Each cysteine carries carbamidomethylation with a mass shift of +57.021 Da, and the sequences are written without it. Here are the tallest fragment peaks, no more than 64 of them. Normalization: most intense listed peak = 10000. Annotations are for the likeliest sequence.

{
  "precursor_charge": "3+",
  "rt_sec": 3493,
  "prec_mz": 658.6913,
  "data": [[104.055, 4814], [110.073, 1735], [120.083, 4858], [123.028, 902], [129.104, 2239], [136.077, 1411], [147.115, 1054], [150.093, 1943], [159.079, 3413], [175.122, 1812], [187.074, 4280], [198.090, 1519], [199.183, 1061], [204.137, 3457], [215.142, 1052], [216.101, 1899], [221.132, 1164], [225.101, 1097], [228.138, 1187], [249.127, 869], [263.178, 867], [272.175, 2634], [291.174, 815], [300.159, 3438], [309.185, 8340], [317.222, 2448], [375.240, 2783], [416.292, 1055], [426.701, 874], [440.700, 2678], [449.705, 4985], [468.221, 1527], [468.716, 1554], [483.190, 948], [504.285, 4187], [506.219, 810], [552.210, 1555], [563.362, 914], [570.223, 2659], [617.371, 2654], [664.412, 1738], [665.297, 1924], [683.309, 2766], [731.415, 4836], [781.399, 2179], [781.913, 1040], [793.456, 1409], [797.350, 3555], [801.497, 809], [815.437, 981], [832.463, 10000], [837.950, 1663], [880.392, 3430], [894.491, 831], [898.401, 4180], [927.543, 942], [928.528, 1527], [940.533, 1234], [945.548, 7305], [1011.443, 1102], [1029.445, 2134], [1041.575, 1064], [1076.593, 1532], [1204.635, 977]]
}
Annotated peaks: [(147.115, "y1"), (204.137, "y2"), (317.222, "y3"), (416.292, "y4"), (563.362, "y5"), (664.412, "y6"), (793.456, "y7"), (940.533, "y8"), (1041.575, "y9"), (1204.635, "y10"), (837.950, "y14^2"), (894.491, "y15^2"), (187.074, "b2"), (300.159, "b3"), (129.104, "y1-H2O"), (159.079, "a2"), (120.083, "imm F"), (136.077, "imm Y")]
Candidate sequences:
1) DALLNDKYTFETFVIGK (prob. 99%)
Elemental formula: C92H140N20O28; Calculated monoisotopic mass: 1973.0146 Da; Bond coverage: 12 of 16; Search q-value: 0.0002; From protein: Chromosomal replication initiator protein DnaA (dnaA, A0AAW9K941); Residues: 107-123; Organism: Carnobacterium maltaromaticum; Order taken from the database: D1-A2, L4-K7
Probable co-eluting peptide: HSEESINTMLTNLESLR, 3+, precursor 658.67. Ions: y1 175.122, b2 225.101, y3 375.240, b4 483.190, y4 504.285, b5 570.223, y5 617.371, b6 683.309, y6 731.415, b7 797.350, y7 832.463, b8 898.401, y8 945.548, b9 1029.445, y9 1076.593

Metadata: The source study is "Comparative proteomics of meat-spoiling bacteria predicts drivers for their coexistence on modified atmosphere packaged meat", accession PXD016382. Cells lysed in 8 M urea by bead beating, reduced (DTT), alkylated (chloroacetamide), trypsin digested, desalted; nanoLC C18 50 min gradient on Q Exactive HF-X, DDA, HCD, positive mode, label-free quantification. Experimental condition: material: bacterial cells; medium: meat simulation medium; time: exponential growth phase. Proteins were cut into peptides with trypsin. MS instrument: Q Exactive HF-X | fragmentation: HCD.